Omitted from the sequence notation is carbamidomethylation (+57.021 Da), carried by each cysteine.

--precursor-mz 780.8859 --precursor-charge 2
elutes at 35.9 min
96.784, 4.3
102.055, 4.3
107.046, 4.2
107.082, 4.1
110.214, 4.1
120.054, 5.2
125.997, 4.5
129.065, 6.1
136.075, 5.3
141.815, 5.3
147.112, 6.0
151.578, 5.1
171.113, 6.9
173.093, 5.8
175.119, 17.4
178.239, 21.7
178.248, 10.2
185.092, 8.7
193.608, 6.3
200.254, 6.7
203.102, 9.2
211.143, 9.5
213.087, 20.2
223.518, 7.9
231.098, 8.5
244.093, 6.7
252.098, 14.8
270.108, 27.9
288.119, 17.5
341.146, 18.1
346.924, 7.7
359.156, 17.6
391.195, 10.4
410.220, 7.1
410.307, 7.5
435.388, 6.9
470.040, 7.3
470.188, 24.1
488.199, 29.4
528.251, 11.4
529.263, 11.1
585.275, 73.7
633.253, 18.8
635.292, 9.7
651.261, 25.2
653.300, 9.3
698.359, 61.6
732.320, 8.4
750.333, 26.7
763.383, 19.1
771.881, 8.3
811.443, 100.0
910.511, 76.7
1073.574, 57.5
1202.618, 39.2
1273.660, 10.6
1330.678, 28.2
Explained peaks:
811.443,y7
910.511,y8
585.275,y5
698.359,y6
1073.574,y9
1202.618,y10
488.199,b5
1330.678,y12
270.108,b3-H2O
750.333,b7
651.261,b6
470.188,b5-H2O
213.087,b2-H2O
633.253,b6-H2O
341.146,b4-H2O
359.156,b4
288.119,b3
175.119,y1
528.251,y4
1273.660,y11
391.195,y3
203.102,a2
231.098,b2
732.320,b7-H2O
771.881,prec-H2O^2
171.113,int LG
129.065,int GA
136.075,immonium Y
102.055,a1
Match: (ac)-STGAEYVILGHSER, 0.80 / another sequence or form, 0.20

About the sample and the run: The sample was prepared from Prevotella intermedia ATCC 25611 = DSM 20706. Recorded for this sample: strain: ATCC 25611. Proteolytic enzyme: trypsin. Mass spectrometer Orbitrap Fusion Lumos, fragmentation HCD.